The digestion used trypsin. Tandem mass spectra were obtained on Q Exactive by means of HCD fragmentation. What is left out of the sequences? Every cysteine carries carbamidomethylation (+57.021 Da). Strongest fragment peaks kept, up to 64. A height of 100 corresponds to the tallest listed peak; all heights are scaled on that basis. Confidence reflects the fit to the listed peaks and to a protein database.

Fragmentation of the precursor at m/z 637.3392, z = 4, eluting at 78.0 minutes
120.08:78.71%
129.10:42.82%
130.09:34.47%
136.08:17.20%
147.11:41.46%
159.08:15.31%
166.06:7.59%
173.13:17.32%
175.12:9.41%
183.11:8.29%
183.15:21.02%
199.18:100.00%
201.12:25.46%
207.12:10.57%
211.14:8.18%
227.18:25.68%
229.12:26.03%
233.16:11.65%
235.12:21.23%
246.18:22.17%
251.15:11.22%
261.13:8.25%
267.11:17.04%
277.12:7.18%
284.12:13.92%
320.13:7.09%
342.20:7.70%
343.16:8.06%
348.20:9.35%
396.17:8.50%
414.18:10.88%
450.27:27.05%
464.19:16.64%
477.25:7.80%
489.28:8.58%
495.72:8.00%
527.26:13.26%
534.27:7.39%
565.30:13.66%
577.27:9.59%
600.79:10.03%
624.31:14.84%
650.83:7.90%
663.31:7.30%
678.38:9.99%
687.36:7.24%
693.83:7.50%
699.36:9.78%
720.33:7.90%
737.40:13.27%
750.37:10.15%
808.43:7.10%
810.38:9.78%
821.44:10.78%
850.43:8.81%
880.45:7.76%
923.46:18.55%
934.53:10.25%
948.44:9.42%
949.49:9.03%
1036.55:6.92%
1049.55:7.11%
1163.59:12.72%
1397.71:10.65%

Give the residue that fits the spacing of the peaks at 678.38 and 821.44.
Spacing 143.06 -> glutamate (E) with methylation, residue mass 143.06.

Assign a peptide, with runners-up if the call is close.
LLDAPLHEFLPHNDLE(me)LDGFVK [good, 90%]

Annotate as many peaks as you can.
imm(F) at 120.08, y1-H2O at 129.10, y1-NH3 at 130.09, y1 at 147.11, internal PL-CO at 183.15, a2 at 199.18, internal LD-CO at 201.12, internal PH-CO at 207.12, internal PL at 211.14, b2 at 227.18, internal LD at 229.12, internal PH at 235.12, y2 at 246.18, internal LH at 251.15, internal HE at 267.11, internal EF at 277.12, internal DAP at 284.12, internal DGF at 320.13, b3 at 342.20, internal NDL at 343.16, internal PLH at 348.20, internal HEF-H2O at 396.17, internal HEF at 414.18, y4 at 450.27, internal PHND at 464.19, internal PLHE at 477.25, internal LHEF at 527.26, y5 at 565.30, internal PHNDL at 577.27, internal PLHEF at 624.31, y11^2+ at 650.83, y6 at 678.38, y12^2+ at 699.36, internal PHNDLE(me) at 720.33, internal PLHEFL at 737.40, y7 at 821.44, y8 at 934.53, b9 at 1036.55, y9 at 1049.55, y10 at 1163.59, y12 at 1397.71

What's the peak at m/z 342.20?
For m/z 342.20, the assignment is b3: the first 3 residues (LLD), charge 1+.